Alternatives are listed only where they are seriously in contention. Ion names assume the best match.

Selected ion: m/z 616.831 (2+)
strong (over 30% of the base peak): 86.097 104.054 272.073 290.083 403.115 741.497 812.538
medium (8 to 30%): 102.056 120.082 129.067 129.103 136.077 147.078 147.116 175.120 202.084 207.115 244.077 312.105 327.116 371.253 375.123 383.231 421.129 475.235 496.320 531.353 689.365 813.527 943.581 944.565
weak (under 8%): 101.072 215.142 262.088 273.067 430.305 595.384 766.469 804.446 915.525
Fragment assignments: 147.116 (y(1)), 430.305 (y(4)), 531.353 (y(5)), 741.497 (y(7)), 371.253 (y(7)^2), 812.538 (y(8)), 943.581 (y(9)), 290.083 (b(2)), 421.129 (b(3)), 129.103 (y(1)-H2O), 272.073 (b(2)-H2O), 403.115 (b(3)-H2O), 102.056 (a(1)), 262.088 (a(2)), 215.142 (internal-LT), 496.320 (internal-PLTAL), 86.097 (immonium L/I), 104.054 (immonium M)
Proposed peptide: EC[+57.0215]MAPLTALVK [high]
PTMs: carbamidomethylation on C2; Chemical formula: C53H93N13O16S2; Share of listed intensity explained: 65%; Source protein: DNA-dependent protein kinase catalytic subunit (PRKDC, P78527); Location: 2092-2102; Organism: Homo sapiens; Peptide ends: one end was not made by the enzyme

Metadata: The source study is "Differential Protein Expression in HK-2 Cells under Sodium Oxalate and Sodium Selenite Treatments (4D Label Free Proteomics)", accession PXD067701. The sample was prepared from Homo sapiens. Recorded for this sample: strain: HK-2; material: cells; treatment: sodium oxalate. The protein sample was treated with trypsin for digestion. Which instrument and fragmentation? Q Exactive and HCD.